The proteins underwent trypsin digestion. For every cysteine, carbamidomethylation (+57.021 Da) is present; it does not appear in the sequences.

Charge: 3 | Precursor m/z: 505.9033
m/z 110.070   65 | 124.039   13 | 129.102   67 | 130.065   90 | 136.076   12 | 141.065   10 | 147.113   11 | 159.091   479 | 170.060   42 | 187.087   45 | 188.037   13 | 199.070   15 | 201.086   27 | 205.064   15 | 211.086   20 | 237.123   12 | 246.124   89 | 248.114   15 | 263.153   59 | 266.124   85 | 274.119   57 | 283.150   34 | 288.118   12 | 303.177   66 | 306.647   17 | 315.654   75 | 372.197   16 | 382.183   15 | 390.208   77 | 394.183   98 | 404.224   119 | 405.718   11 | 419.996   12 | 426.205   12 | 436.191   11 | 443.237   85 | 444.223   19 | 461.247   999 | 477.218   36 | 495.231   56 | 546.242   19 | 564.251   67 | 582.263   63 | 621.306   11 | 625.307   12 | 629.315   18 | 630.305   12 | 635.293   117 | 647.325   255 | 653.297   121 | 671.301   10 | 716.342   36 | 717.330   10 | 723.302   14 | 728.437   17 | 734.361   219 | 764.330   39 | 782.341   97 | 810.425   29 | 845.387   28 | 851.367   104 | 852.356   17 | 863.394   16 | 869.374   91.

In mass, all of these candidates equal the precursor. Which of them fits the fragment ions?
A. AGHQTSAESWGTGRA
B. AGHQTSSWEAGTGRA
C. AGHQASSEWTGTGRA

A, which is AGHQTSAESWGTGRA. Totals of matched b and y ions: 13 for A, 7 for B and 5 for C.

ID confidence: confident
Assignments:
| m/z | ion |
|---|---|
| 110.070 | imm H |
| 159.091 | imm W |
| 201.086 | internal AE |
| 246.124 | internal SW-CO |
| 248.114 | b3-H2O |
| 266.124 | b3 |
| 274.119 | internal SW |
| 288.118 | internal SAE |
| 303.177 | y3 |
| 315.654 | y6-NH3++ |
| 372.197 | internal GTGR |
| 394.183 | b4 |
| 404.224 | y4 |
| 443.237 | y5-H2O |
| 444.223 | y5-NH3 |
| 461.247 | y5 |
| 477.218 | b5-H2O |
| 495.231 | b5 |
| 564.251 | b6-H2O |
| 582.263 | b6 |
| 625.307 | a7 |
| 629.315 | y6-H2O |
| 630.305 | y6-NH3 |
| 635.293 | b7-H2O |
| 647.325 | y6 |
| 653.297 | b7 |
| 716.342 | y7-H2O |
| 717.330 | y7-NH3 |
| 734.361 | y7 |
| 764.330 | b8-H2O |
| 782.341 | b8 |
| 845.387 | y8-H2O |
| 851.367 | b9-H2O |
| 863.394 | y8 |
| 869.374 | b9 |